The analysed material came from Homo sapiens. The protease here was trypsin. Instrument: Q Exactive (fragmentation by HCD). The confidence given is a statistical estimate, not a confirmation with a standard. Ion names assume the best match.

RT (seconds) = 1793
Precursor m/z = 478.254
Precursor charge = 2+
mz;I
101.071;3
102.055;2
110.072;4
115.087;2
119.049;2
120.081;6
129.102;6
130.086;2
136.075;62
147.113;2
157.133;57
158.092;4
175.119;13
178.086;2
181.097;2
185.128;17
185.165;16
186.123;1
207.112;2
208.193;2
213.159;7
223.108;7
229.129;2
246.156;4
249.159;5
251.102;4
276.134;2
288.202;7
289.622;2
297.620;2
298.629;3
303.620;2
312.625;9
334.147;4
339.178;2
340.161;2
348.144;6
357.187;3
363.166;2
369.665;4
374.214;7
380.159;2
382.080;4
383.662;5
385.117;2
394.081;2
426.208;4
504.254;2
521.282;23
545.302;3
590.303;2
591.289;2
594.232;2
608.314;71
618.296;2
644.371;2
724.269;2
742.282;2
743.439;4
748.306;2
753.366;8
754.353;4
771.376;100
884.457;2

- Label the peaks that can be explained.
  175.119 → y1 +R
246.156 → y2 +A
374.214 → y3 +Q
521.282 → y4 +F
608.314 → y5 +S
771.376 → y6 +Y
884.457 → y7 +L
185.128 → b2 +AL
158.092 → y1-NH3
229.129 → y2-NH3
357.187 → y3-NH3
504.254 → y4-NH3
590.303 → y5-H2O
591.289 → y5-NH3
753.366 → y6-H2O
754.353 → y6-NH3
157.133 → a2
223.108 → internal-YS-CO
251.102 → internal-YS
276.134 → internal-FQ
363.166 → internal-SFQ
101.071 → Imm-Q
120.081 → Imm-F
136.075 → Imm-Y

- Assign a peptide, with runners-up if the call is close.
  ALYSFQAR - 0.99

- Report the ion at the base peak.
  mz=771.376; ion=y6; description=the last 6 residues (YSFQAR), charge 1+

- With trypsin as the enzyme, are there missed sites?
  Zero.

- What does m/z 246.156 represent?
  Peak m/z 246.156 -> y2: the last 2 residues (AR), charge 1+.